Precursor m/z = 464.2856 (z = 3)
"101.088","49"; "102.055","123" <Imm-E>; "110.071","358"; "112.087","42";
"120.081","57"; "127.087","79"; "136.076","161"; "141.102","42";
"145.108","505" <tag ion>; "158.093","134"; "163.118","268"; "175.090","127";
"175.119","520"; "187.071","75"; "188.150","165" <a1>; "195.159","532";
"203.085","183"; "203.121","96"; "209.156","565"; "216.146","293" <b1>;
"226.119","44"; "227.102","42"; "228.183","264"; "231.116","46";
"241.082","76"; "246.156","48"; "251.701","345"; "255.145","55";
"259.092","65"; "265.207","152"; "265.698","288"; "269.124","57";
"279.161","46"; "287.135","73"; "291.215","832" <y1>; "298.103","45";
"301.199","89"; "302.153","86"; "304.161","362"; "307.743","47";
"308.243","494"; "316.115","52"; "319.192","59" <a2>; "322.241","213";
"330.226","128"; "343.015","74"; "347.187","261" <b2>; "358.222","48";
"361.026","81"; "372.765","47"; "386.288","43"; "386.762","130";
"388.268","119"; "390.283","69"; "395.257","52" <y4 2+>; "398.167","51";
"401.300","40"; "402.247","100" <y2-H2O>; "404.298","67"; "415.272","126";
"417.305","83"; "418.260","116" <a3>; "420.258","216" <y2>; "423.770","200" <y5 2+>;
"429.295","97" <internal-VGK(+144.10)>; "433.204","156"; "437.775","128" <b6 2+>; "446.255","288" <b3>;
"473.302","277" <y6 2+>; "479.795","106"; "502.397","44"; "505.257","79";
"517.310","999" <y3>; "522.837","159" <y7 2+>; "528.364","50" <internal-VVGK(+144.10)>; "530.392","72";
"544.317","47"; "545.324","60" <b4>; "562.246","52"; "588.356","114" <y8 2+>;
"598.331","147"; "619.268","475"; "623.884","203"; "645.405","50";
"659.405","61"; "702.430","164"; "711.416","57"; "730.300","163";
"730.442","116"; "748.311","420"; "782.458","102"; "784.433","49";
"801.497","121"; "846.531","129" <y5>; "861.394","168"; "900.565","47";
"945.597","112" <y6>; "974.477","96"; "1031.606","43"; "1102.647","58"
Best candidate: (+144.10)-AMVVGK(+144.10)PEK(+144.10) 99%
PTMs: an iTRAQ 4-plex tag on the N-terminus, an iTRAQ 4-plex tag on K6 and an iTRAQ 4-plex tag on K9 | Calculated monoisotopic mass: 1389.8379 Da | Precursor mass error: -2.1 ppm | Source protein: Haloacid dehalogenase-like hydrolase domain-containing protein 2 (Hdhd2, Q3UGR5) | Precursor neutral mass: 1389.835 Da | Residues the ladder does not order: none

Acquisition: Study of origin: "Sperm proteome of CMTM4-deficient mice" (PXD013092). Biological source: Mus musculus. Sample conditions: material: sperm; itraq mix: Cmtm4 knockout and wild type. For digestion, trypsin was used. Measurements were performed with Q Exactive as the instrument.